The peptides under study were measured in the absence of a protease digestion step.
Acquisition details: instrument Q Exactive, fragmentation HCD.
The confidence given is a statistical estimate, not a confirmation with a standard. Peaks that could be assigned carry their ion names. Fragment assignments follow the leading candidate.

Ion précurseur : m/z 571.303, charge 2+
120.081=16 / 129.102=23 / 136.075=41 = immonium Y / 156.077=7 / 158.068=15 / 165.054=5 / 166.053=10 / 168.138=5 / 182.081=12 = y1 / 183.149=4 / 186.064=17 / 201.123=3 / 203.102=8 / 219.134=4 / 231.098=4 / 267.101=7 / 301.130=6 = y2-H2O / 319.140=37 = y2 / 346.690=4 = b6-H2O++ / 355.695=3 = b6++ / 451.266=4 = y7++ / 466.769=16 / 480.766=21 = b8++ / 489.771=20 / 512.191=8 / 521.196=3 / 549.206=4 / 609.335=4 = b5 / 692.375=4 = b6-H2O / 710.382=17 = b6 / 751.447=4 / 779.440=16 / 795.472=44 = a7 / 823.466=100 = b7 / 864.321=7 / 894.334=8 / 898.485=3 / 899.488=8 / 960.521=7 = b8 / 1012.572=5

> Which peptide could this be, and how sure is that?
(pyro)-QEVRLTIHY (very high, 99%)

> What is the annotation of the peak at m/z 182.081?
m/z 182.081 corresponds to y1, i.e. the last residue (Y), charge 1+.